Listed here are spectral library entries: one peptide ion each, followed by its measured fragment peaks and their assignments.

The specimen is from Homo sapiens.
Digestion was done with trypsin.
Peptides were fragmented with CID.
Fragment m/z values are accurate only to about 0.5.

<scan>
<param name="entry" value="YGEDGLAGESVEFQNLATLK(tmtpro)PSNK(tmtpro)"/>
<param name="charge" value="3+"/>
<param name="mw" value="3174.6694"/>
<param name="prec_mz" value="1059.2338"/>
<MZ>749.54 1236.09 1214.47 1143.34 750.61 698.70 591.41 985.53 1271.62 592.04 847.90 648.13 1205.57 734.32 1206.35 1041.60 1207.72 1215.33 970.91 1099.46 1134.18 1038.43 1236.94 1512.05 911.88 1027.64 880.07 1148.45 1142.66 1262.64 1197.05 1247.77 790.87 1182.90 993.83 1363.56 451.38 1049.98 1272.45 1181.98</MZ>
<RelativeIntensity>100 53 46 40 40 35 33 29 28 24 23 22 21 20 20 15 15 15 15 14 13 13 13 13 12 12 11 11 11 10 10 10 10 10 10 9 9 9 9 9</RelativeIntensity>
<ann>"y4" "y17++" "b20++" "" "y4 13C" "y7++" "y5++" "y12++" "y18++" "" "y18+++ or y10++" "y6++" "" "" "" "" "" "" "" "y14++" "" "" "" "" "y11++" "" "" "" "y15++" "" "" "" "" "" "" "b23++" "y1" "y13++" "" "y5"</ann>
</scan>
Confidence: confident, 99%

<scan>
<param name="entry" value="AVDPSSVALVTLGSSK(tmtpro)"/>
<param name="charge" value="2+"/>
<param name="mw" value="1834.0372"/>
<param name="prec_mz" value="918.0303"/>
<MZ>896.60 682.48 886.17 897.40 1153.80 1135.79 451.37 939.55 728.74 901.74 625.48 882.51 899.93 995.71 840.54 795.62 671.50 1210.76 656.42 1098.15 1024.05 1040.54 873.82 1179.88 883.30 538.44 884.84 1108.79 893.59 1297.87 1052.34 1187.57 1059.64 996.78 1139.03 766.34 1172.62 898.20 969.21 1366.99</MZ>
<RelativeIntensity>100 99 54 50 44 43 42 34 32 32 30 25 25 24 23 22 21 21 20 20 20 19 19 19 19 19 19 18 18 17 17 17 16 16 16 15 15 15 15 15</RelativeIntensity>
<ann>"y6" "y4" "" "" "b12" "b12-H2O" "y1" "b10" "" "" "y3" "y15++" "" "y7" "b9" "y5" "" "b13" "b7" "" "" "b11" "" "y9" "" "y2" "" "y8" "" "b14" "" "" "" "y7 13C" "" "" "" "" "" ""</ann>
</scan>
Confidence: confident, 99%